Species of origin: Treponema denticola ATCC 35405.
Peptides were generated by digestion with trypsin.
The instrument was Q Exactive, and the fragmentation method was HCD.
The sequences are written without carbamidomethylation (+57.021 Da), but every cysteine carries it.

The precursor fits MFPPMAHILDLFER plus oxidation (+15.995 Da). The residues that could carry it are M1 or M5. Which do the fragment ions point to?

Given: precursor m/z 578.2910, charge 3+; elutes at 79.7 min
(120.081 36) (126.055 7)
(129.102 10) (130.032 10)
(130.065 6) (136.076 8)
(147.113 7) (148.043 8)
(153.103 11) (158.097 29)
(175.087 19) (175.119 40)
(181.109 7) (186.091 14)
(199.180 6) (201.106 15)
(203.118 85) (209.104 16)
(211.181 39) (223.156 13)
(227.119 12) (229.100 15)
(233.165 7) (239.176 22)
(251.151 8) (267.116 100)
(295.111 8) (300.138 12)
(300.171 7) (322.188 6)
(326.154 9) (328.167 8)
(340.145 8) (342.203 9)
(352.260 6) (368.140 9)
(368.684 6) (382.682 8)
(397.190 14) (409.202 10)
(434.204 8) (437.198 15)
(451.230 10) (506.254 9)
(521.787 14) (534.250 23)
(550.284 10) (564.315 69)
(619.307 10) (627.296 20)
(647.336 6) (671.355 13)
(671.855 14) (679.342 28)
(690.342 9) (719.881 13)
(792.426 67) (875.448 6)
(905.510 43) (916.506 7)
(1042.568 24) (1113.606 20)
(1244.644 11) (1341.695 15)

M1 is the modified position, so the peptide reads M(+15.99)FPPMAHILDLFER. y11^2 at 671.355, y12^2 at 719.881 and y11 at 1341.695 can be matched with the modification on M1, but not with it on M5.

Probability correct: 0.99
Marked peaks: imm(F) (120.08); y1 (175.12); internal AH-CO (181.11); internal PM-CO (201.11); internal AH (209.10); internal HI-CO (223.16); internal PM (229.10); internal HI (251.15); a2 (267.12); b2 (295.11); internal PMA (300.14); internal AHI (322.19); internal PPM (326.15); b3-CH4SO (328.17); internal MAH (340.15); internal ILD (342.20); internal PPMA (397.19); y3-NH3 (434.20); internal PMAH (437.20); y3 (451.23); y8^2 (521.79); internal PPMAH (534.25); internal PMAHI (550.28); y4 (564.32); b6-CH4SO (627.30); internal PPMAHI (647.34); y11^2 (671.36); y11^2 iso1 (671.86); y5 (679.34); y12^2 (719.88); y6 (792.43); y7 (905.51); y8 (1042.57); y9 (1113.61); y10 (1244.64); y11 (1341.70)